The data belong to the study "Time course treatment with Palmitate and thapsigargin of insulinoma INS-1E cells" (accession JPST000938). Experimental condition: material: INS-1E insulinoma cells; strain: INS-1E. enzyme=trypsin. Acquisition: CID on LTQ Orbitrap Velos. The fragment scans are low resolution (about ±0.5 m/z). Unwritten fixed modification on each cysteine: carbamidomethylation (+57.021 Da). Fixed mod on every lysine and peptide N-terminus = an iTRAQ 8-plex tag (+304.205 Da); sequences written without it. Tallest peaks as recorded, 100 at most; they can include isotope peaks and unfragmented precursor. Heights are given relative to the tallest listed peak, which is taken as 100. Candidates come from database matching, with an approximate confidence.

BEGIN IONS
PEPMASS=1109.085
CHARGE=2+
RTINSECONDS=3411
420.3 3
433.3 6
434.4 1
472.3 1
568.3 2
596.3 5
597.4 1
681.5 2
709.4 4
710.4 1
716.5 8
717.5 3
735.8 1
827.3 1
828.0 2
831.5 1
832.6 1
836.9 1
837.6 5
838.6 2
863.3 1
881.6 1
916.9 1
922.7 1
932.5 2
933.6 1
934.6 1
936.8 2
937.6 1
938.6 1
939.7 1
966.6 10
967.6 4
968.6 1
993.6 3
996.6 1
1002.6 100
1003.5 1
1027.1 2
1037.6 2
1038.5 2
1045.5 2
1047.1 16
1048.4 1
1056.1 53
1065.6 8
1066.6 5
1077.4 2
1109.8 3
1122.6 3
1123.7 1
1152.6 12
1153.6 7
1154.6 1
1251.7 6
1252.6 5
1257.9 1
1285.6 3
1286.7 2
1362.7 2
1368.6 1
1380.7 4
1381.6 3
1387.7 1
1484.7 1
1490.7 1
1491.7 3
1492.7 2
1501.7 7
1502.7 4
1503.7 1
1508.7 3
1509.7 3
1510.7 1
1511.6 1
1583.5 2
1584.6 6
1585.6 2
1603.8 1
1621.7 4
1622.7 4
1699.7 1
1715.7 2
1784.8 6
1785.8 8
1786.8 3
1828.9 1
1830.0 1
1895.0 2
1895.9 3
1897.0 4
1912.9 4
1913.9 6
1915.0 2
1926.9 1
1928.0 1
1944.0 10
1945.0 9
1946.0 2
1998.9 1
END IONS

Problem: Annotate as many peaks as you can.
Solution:
1152.6	y10
966.6	b5
1944.0	b14
1945.0	b14 M+1
1065.6	b6
716.5	y6
1153.6	y10 M+1
1501.7	b10
1251.7	y11
433.3	b1
1784.8	y15
1252.6	y11 M+1
837.6	b4
1066.6	b6 M+1
596.3	b2
709.4	b3
1621.7	y14
967.6	b5 M+1
1380.7	y12
1622.7	y14 M+1
1502.7	b10 M+1
1285.6	b8
1491.7	y13-NH3
1508.7	y13
717.5	y6 M+1
1122.6	b7
1381.6	y12 M+1
1509.7	y13 M+1
932.5	y8
1492.7	y13-NH3 M+1
568.3	a2
1286.7	b8 M+1
838.6	b4 M+1
933.6	y8 M+1
710.4	b3 M+1
1123.7	b7 M+1
434.4	b1 M+1

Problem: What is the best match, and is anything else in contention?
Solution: QYLQEVGYTDTILDVR, probability 99%